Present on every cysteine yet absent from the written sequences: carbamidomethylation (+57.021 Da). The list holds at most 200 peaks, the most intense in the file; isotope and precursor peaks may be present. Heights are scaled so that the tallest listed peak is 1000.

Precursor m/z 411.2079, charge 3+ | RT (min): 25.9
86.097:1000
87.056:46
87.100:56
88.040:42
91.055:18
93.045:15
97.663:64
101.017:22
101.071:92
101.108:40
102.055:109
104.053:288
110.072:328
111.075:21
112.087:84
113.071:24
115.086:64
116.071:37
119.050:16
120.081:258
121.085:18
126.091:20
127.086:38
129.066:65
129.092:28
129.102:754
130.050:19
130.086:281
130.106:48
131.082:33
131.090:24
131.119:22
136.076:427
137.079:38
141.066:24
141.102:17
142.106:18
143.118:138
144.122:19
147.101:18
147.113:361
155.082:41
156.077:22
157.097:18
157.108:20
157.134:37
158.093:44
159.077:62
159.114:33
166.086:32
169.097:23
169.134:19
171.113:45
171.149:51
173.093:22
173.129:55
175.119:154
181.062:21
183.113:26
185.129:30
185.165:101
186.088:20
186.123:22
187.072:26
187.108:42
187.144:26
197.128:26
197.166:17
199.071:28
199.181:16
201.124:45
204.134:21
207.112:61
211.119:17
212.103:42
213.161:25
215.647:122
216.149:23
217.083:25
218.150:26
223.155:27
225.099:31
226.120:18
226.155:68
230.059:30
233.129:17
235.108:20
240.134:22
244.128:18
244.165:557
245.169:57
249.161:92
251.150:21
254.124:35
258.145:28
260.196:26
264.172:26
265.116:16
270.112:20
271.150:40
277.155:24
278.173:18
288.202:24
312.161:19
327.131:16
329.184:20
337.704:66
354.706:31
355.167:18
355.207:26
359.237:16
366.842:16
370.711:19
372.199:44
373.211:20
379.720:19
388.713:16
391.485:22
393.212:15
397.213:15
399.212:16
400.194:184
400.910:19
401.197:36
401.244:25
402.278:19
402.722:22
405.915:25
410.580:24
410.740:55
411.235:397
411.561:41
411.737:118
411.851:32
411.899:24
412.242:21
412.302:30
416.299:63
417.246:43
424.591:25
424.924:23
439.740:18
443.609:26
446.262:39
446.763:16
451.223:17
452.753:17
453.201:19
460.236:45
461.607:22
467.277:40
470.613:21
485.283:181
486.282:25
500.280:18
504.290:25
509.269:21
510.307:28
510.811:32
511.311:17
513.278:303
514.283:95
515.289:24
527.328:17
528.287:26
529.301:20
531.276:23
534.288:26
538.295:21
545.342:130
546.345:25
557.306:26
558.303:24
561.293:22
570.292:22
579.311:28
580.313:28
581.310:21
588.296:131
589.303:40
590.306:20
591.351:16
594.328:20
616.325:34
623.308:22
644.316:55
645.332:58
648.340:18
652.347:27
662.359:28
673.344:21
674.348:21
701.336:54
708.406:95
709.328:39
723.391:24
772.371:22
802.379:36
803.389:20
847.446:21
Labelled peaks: y_1 +K at 147.113; y_2 +P at 244.165; y_4 +TD at 460.236; y_5 +A at 531.276; y_6 +G at 588.296; b_2 +NR at 271.150; b_3 +E at 400.194; b_4 +L at 513.278; b_5 +M at 644.316; b_6 +G at 701.336; b_7 +A at 772.371; y_1-H2O at 129.102; y_1-NH3 at 130.086; y_2-H2O at 226.155; y_6-H2O at 570.292; b_2-NH3 at 254.124; a_1 at 87.056; a_3 at 372.199; a_4 at 485.283; a_5 at 616.325; a_6 at 673.344; imm. L/I at 86.097; imm. D at 88.040; imm. K at 101.108; imm. E at 102.055; imm. M at 104.053; imm. R-NH3 at 112.087; imm. L/I M+1 at 87.100; y_1-H2O M+1 at 130.106; y_1-NH3 M+1 at 131.090; y_2 M+1 at 245.169; b_3 M+1 at 401.197; a_4 M+1 at 486.282; b_4 M+1 at 514.283; b_4 M+2 at 515.289; y_6 M+1 at 589.303; y_6 M+2 at 590.306
Ranking:
  NRELMGATDPK (0.99)
Mods: none; Monoisotopic mass: 1230.6027 Da; Mass error: -0.6 ppm; Intensity explained: 45%; Backbone bonds with an ion: 8 of 10; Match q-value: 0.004; Residues whose order the peaks leave open: N1-R2, T8-D9

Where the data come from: Protease used: trypsin. MS/MS on Q Exactive Plus, fragmentation by HCD.